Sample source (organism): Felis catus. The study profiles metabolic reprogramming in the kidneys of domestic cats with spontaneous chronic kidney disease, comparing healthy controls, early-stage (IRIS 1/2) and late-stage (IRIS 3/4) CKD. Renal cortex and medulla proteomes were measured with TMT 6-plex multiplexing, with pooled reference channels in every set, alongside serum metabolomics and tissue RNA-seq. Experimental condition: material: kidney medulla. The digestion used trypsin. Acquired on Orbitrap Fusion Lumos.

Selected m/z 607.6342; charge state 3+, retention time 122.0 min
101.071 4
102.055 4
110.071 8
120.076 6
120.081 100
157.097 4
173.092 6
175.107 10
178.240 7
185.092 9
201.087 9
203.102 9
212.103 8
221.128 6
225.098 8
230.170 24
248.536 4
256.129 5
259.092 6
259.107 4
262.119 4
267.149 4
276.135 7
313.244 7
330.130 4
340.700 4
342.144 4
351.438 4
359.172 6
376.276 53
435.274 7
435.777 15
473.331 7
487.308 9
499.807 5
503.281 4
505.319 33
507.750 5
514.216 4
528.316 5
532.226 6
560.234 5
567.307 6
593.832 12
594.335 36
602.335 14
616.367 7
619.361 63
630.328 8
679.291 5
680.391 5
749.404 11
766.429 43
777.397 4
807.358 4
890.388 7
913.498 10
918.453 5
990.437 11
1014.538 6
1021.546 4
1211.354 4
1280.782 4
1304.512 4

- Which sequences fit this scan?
  TTAEEFQTFFNEK(tmt) [near certain, 99%]

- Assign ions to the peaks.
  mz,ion
376.276,y1
505.319,y2
619.361,y3
766.429,y4
913.498,y5
1014.538,y6
203.102,b2
532.226,b5
679.291,b6
807.358,b7
487.308,y2-H2O
602.335,y3-NH3
749.404,y4-NH3
185.092,b2-H2O
256.129,b3-H2O
514.216,b5-H2O
890.388,b8-H2O
175.107,a2
173.092,internal TA
201.087,internal AE
259.092,internal EE
262.119,internal FN
276.135,internal FQ
330.130,internal AEE
101.071,imm Q
102.055,imm E
120.081,imm F
230.170,whole tag

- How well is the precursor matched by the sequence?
  From the calculated m/z, 607.6350, an error of -1.3 ppm follows.

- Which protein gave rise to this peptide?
  Prothrombin (F2, A0ABI7XSQ2), residues 315 to 327.

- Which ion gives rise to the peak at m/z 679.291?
  Assignment for m/z 679.291: b6, i.e. the first 6 residues (TTAEEF), charge 1+.